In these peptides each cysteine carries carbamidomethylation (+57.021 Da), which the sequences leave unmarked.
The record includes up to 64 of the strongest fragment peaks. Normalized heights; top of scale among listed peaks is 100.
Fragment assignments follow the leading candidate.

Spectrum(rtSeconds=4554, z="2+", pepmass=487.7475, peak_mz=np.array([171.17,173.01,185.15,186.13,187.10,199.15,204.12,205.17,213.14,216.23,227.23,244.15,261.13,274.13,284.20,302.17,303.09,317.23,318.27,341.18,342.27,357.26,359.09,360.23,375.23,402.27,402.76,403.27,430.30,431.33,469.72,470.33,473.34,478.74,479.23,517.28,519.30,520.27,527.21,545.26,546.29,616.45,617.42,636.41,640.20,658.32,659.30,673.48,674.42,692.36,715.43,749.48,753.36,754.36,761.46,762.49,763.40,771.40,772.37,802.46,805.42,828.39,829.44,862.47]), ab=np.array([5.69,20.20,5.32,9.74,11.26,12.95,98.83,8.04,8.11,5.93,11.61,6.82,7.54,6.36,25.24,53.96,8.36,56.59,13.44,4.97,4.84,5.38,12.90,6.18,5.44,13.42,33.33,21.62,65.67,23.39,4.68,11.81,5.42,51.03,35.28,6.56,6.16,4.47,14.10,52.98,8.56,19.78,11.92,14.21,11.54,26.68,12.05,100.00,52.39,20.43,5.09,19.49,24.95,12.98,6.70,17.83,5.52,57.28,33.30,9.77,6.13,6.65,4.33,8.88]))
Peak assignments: 204.12 [y2], 317.23 [y3], 430.30 [y4], 616.45 [y5], 673.48 [y6], 802.46 [y7], 173.01 [b2], 302.17 [b3], 359.09 [b4], 545.26 [b5], 658.32 [b6], 771.40 [b7], 828.39 [b8], 186.13 [y2-H2O], 187.10 [y2-NH3], 284.20 [b3-H2O], 341.18 [b4-H2O], 527.21 [b5-H2O], 753.36 [b7-H2O], 274.13 [a3], 517.28 [a5], 478.74 [parent-H2O++], 431.33 [y4 isotope], 546.29 [b5 isotope], 659.30 [b6 isotope], 674.42 [y6 isotope], 754.36 [b7-H2O isotope], 772.37 [b7 isotope], 829.44 [b8 isotope]
ID: DGEGWIIGK (confidence 0.99)
Chemical formula: C44H67N11O14
Monoisotopic mass: 973.4869 Da
Organism: Prymnesium parvum
Observed mass: 973.480 Da

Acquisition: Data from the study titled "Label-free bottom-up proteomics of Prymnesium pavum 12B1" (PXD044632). Sample: Prymnesium parvum. Conditions of this sample: strain: 12B1; material: lyophilized cell pellet; extract: tryptic peptides (urea/SDS lysate). The protein sample was treated with trypsin for digestion. MS2 spectra: CID, acquired on Orbitrap Fusion. Fragment masses are of low resolution, good to about 0.5 m/z.